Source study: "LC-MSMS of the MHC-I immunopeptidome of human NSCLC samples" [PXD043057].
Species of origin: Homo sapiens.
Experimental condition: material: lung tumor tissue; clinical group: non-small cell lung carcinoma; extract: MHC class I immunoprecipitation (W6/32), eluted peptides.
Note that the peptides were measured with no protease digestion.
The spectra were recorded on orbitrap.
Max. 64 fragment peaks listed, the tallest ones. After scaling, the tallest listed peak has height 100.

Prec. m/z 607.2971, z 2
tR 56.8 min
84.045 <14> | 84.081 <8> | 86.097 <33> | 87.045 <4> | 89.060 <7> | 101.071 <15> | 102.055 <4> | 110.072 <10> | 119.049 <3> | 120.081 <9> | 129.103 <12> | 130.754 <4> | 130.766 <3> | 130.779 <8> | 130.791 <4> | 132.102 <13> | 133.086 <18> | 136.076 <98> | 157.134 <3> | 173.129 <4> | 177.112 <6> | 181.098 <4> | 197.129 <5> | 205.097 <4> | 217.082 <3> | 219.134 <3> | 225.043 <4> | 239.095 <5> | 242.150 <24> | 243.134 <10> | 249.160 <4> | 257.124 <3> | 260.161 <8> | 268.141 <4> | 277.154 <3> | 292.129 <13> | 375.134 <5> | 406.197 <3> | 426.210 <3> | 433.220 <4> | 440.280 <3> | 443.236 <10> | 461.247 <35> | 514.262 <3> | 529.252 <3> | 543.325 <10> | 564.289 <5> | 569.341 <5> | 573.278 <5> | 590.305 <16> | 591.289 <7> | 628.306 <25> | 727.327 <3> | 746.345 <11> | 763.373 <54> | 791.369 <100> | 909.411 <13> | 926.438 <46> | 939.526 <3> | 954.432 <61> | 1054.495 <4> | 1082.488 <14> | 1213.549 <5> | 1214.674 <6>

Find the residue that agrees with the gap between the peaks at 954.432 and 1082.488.
The gap comes to 128.056. The residue that fits is glutamine (Q), residue mass 128.059.

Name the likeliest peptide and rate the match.
#1 LRDENYYQL (99%)

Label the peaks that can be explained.
84.045: immonium E-H2O, 86.097: immonium L/I, 101.071: immonium Q, 102.055: immonium E, 132.102: y1, 136.076: immonium Y, 242.150: y2-H2O, 243.134: y2-NH3, 260.161: y2, 292.129: int YQ, 406.197: y3-NH3, 514.262: b4, 628.306: b5, 763.373: a6, 791.369: b6, 926.438: a7, 954.432: b7, 1054.495: a8, 1082.488: b8

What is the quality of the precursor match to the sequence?
Error in ppm: +1.8 (calculated m/z 607.2960).